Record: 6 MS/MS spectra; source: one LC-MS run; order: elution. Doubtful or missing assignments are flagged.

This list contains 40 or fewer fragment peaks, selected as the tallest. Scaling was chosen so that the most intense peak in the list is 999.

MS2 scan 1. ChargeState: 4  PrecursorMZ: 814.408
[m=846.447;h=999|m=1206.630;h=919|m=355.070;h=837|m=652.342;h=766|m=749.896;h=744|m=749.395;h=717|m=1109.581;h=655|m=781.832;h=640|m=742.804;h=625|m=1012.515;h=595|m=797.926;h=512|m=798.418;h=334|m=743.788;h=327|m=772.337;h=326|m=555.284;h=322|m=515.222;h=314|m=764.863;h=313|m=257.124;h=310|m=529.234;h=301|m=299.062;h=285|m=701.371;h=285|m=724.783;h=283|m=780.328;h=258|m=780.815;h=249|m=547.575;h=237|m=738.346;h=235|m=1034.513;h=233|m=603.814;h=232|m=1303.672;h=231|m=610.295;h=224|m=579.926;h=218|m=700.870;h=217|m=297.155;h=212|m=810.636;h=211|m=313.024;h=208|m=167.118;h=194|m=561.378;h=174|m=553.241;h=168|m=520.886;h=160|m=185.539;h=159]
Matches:
  GSQQQPQQQQQPAQPPPPPPPPQQQQQQK with an M+1 precursor - 90%
Modifications: none; Intensity explained: 54%; Species: Homo sapiens; Observed mass: 3253.603 Da (M+1 peak); Order not shown by the fragments: G1-Q5, P6-Q14, P22-K29
Ions assigned:
[m=846.447;h=999 y15^2|m=1206.630;h=919 y10|m=355.070;h=837 ?|m=652.342;h=766 y11^2|m=749.896;h=744 y13^2 M+1|m=749.395;h=717 y13^2|m=1109.581;h=655 y9|m=781.832;h=640 ?|m=742.804;h=625 ?|m=1012.515;h=595 y8|m=797.926;h=512 y14^2|m=798.418;h=334 ?|m=743.788;h=327 ?|m=772.337;h=326 ?|m=555.284;h=322 y9^2|m=515.222;h=314 ?|m=764.863;h=313 ?|m=257.124;h=310 internal-QQ|m=529.234;h=301 b5|m=299.062;h=285 ?|m=701.371;h=285 y12^2 M+1|m=724.783;h=283 ?|m=780.328;h=258 ?|m=780.815;h=249 ?|m=547.575;h=237 ?|m=738.346;h=235 ?|m=1034.513;h=233 ?|m=603.814;h=232 y10^2|m=1303.672;h=231 y11|m=610.295;h=224 internal-PQQQQ|m=579.926;h=218 ?|m=700.870;h=217 y12^2|m=297.155;h=212 internal-QPA|m=810.636;h=211 ?|m=313.024;h=208 ?|m=167.118;h=194 ?|m=561.378;h=174 ?|m=553.241;h=168 ?|m=520.886;h=160 ?|m=185.539;h=159 ?]

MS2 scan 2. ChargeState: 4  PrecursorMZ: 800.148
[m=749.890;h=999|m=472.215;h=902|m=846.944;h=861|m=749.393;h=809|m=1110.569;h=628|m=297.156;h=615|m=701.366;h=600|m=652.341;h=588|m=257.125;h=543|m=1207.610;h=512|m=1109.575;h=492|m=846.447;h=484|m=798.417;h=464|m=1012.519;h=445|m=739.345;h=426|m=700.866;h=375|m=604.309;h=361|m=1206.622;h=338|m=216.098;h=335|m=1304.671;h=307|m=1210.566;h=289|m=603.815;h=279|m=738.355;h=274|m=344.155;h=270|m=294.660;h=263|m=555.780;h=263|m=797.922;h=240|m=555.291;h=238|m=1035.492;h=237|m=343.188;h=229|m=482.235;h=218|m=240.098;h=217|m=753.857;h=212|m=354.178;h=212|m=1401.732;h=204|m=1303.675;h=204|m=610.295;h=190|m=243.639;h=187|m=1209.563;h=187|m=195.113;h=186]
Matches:
  SQQQPQQQQQPAQ[Deamidated]PPPPPPPPQQQQQQK - 45%
  SQQQPQQQQ[Deamidated]QPAQPPPPPPPPQQQQQQK - 10%
  SQQQPQQQQQ[Deamidated]PAQPPPPPPPPQQQQQQK - 10%
  SQQQPQQQ[Deamidated]QQPAQPPPPPPPPQQQQQQK - 10%
  other - 25%
Too few site-determining ions to place the modification firmly.
Observed mass: 3196.563 Da
Ions assigned, assuming the first:
[m=749.890;h=999 y13^2 M+1|m=472.215;h=902 b4|m=846.944;h=861 y15^2 M+1|m=749.393;h=809 y13^2|m=1110.569;h=628 y9 M+1|m=297.156;h=615 internal-QPA|m=701.366;h=600 y12^2 M+1|m=652.341;h=588 y11^2|m=257.125;h=543 ?|m=1207.610;h=512 ?|m=1109.575;h=492 y9|m=846.447;h=484 y15^2|m=798.417;h=464 ?|m=1012.519;h=445 y8|m=739.345;h=426 ?|m=700.866;h=375 y12^2|m=604.309;h=361 ?|m=1206.622;h=338 y10|m=216.098;h=335 b2|m=1304.671;h=307 y11 M+1|m=1210.566;h=289 ?|m=603.815;h=279 y10^2|m=738.355;h=274 internal-PQQQQQ|m=344.155;h=270 b3|m=294.660;h=263 ?|m=555.780;h=263 ?|m=797.922;h=240 y14^2|m=555.291;h=238 y9^2|m=1035.492;h=237 ?|m=343.188;h=229 ?|m=482.235;h=218 internal-QQQP|m=240.098;h=217 ?|m=753.857;h=212 ?|m=354.178;h=212 internal-QQP|m=1401.732;h=204 ?|m=1303.675;h=204 y11|m=610.295;h=190 internal-PQQQQ|m=243.639;h=187 ?|m=1209.563;h=187 b10|m=195.113;h=186 ?]

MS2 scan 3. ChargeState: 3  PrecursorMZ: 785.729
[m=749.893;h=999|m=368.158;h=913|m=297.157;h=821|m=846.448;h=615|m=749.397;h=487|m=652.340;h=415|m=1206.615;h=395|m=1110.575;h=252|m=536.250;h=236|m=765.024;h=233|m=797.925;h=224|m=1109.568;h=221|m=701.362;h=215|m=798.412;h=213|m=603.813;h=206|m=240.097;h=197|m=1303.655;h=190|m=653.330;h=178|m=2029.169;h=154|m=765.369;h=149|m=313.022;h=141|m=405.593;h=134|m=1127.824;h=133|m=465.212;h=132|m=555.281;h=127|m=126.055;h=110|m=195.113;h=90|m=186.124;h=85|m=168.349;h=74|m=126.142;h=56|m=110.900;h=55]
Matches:
  [Gln->pyro-Glu]-QQQPAQPPPPPPPPQQQQQQK - 99%
Modifications: cyclisation to pyroglutamate on the N-terminus; Intensity explained: 65%; Species: Homo sapiens; Observed mass: 2354.165 Da; Order not shown by the fragments: Q1-Q2, P13-K21
Ions assigned:
[m=749.893;h=999 ?|m=368.158;h=913 b3|m=297.157;h=821 internal-QPA|m=846.448;h=615 y15^2|m=749.397;h=487 y13^2|m=652.340;h=415 y11^2|m=1206.615;h=395 y10|m=1110.575;h=252 y9 M+1|m=536.250;h=236 b5|m=765.024;h=233 ?|m=797.925;h=224 y14^2|m=1109.568;h=221 y9|m=701.362;h=215 ?|m=798.412;h=213 ?|m=603.813;h=206 y10^2|m=240.097;h=197 b2|m=1303.655;h=190 y11|m=653.330;h=178 ?|m=2029.169;h=154 ?|m=765.369;h=149 ?|m=313.022;h=141 ?|m=405.593;h=134 ?|m=1127.824;h=133 ?|m=465.212;h=132 b4|m=555.281;h=127 y9^2|m=126.055;h=110 ?|m=195.113;h=90 internal-PP|m=186.124;h=85 ?|m=168.349;h=74 ?|m=126.142;h=56 ?|m=110.900;h=55 ?]

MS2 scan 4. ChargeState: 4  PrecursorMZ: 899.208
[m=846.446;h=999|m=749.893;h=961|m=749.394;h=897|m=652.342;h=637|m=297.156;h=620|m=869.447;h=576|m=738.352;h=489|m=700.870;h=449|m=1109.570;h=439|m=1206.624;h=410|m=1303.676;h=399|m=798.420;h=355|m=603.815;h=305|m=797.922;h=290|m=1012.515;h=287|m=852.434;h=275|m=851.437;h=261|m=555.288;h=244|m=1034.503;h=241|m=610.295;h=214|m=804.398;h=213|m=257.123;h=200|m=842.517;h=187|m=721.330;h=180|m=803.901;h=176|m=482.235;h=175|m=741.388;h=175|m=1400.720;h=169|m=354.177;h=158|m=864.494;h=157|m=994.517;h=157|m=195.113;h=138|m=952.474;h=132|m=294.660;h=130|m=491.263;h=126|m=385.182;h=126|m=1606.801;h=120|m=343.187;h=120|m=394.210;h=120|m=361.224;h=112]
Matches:
  GLGLGSQQQPQQQQQPAQPPPPPPPPQQQQQQK - 90%
Modifications: none; Intensity explained: 87%; Species: Homo sapiens; Observed mass: 3592.803 Da; Order not shown by the fragments: G1-Q8, P10-Q15, P16-Q18, P26-Q27, Q28-K33
Ions assigned:
[m=846.446;h=999 y15^2|m=749.893;h=961 y13^2 M+1|m=749.394;h=897 y13^2|m=652.342;h=637 y11^2|m=297.156;h=620 internal-QPA|m=869.447;h=576 b9|m=738.352;h=489 internal-PQQQQQ|m=700.870;h=449 y12^2|m=1109.570;h=439 y9|m=1206.624;h=410 y10|m=1303.676;h=399 y11|m=798.420;h=355 y14^2 M+1|m=603.815;h=305 y10^2|m=797.922;h=290 y14^2|m=1012.515;h=287 y8|m=852.434;h=275 b9-18 M+1|m=851.437;h=261 b9-18|m=555.288;h=244 y9^2|m=1034.503;h=241 ?|m=610.295;h=214 internal-PQQQQ|m=804.398;h=213 ?|m=257.123;h=200 internal-QQ|m=842.517;h=187 ?|m=721.330;h=180 ?|m=803.901;h=176 ?|m=482.235;h=175 internal-QQQP|m=741.388;h=175 b8|m=1400.720;h=169 y12|m=354.177;h=158 internal-QQP|m=864.494;h=157 ?|m=994.517;h=157 y18^2|m=195.113;h=138 internal-PP|m=952.474;h=132 ?|m=294.660;h=130 ?|m=491.263;h=126 internal-PAQPP|m=385.182;h=126 internal-QQQ|m=1606.801;h=120 b15|m=343.187;h=120 ?|m=394.210;h=120 y6^2|m=361.224;h=112 ?]

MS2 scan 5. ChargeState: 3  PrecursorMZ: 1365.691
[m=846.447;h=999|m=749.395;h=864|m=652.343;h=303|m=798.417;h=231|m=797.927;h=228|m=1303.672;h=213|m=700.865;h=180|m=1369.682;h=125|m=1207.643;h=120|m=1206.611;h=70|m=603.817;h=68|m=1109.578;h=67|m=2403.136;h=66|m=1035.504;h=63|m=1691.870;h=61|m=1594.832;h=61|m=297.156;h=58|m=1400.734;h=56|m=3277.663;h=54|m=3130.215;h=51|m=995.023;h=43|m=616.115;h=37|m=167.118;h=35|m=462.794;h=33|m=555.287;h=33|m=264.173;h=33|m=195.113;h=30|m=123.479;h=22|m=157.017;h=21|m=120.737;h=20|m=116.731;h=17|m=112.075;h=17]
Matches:
  HSLYGLGLGSQQQPQQQQQPAQPPPPPPPPQQQQQQK with an M+1 precursor - 55%
  other - 45%
Observed mass: 4094.051 Da (M+1 peak)
Ions assigned:
[m=846.447;h=999 y15^2|m=749.395;h=864 y13^2|m=652.343;h=303 y11^2|m=798.417;h=231 ?|m=797.927;h=228 y14^2|m=1303.672;h=213 y11|m=700.865;h=180 y12^2|m=1369.682;h=125 b13|m=1207.643;h=120 ?|m=1206.611;h=70 y10|m=603.817;h=68 y10^2|m=1109.578;h=67 y9|m=2403.136;h=66 b22|m=1035.504;h=63 ?|m=1691.870;h=61 y15|m=1594.832;h=61 y14|m=297.156;h=58 internal-QPA|m=1400.734;h=56 y12|m=3277.663;h=54 ?|m=3130.215;h=51 ?|m=995.023;h=43 ?|m=616.115;h=37 ?|m=167.118;h=35 internal-PP-28|m=462.794;h=33 ?|m=555.287;h=33 y9^2|m=264.173;h=33 ?|m=195.113;h=30 internal-PP|m=123.479;h=22 ?|m=157.017;h=21 ?|m=120.737;h=20 ?|m=116.731;h=17 ?|m=112.075;h=17 ?]

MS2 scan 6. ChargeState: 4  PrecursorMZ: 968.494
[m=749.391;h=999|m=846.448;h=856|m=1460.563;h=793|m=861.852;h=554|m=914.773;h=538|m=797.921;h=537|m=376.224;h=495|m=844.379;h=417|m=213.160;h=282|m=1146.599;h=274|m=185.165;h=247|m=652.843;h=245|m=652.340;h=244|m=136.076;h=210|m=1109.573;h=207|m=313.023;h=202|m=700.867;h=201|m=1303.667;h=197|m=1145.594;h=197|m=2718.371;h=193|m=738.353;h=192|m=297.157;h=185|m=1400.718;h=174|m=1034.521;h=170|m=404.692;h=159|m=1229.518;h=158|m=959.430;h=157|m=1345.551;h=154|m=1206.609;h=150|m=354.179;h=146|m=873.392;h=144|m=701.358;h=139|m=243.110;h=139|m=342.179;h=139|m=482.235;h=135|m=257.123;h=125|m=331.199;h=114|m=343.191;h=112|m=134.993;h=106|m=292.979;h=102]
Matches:
  LYGLGLGSQQQPQQQQ[Deamidated]QPAQPPPPPPPPQQQQQQK - 10%
  LYGLGLGSQQQPQQQQQ[Deamidated]PAQPPPPPPPPQQQQQQK - 10%
  LYGLGLGSQQQPQQQ[Deamidated]QQPAQPPPPPPPPQQQQQQK - 10%
  LYGLGLGSQQQPQQ[Deamidated]QQQPAQPPPPPPPPQQQQQQK - 10%
  other - 60%
Too few site-determining ions to place the modification firmly.
Observed mass: 3869.947 Da
Ions assigned, assuming the first:
[m=749.391;h=999 y13^2|m=846.448;h=856 y15^2|m=1460.563;h=793 ?|m=861.852;h=554 ?|m=914.773;h=538 ?|m=797.921;h=537 y14^2|m=376.224;h=495 ?|m=844.379;h=417 ?|m=213.160;h=282 ?|m=1146.599;h=274 b11 M+1|m=185.165;h=247 ?|m=652.843;h=245 y11^2 M+1|m=652.340;h=244 y11^2|m=136.076;h=210 Imm-Y|m=1109.573;h=207 y9|m=313.023;h=202 ?|m=700.867;h=201 y12^2|m=1303.667;h=197 y11|m=1145.594;h=197 b11|m=2718.371;h=193 ?|m=738.353;h=192 internal-PQQQQQ|m=297.157;h=185 internal-QPA|m=1400.718;h=174 y12|m=1034.521;h=170 ?|m=404.692;h=159 ?|m=1229.518;h=158 ?|m=959.430;h=157 ?|m=1345.551;h=154 ?|m=1206.609;h=150 y10|m=354.179;h=146 internal-QQP|m=873.392;h=144 ?|m=701.358;h=139 ?|m=243.110;h=139 ?|m=342.179;h=139 ?|m=482.235;h=135 internal-QQQP|m=257.123;h=125 ?|m=331.199;h=114 ?|m=343.191;h=112 ?|m=134.993;h=106 ?|m=292.979;h=102 ?]

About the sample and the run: Sampled organism(s): Homo sapiens. Dissociation method: HCD.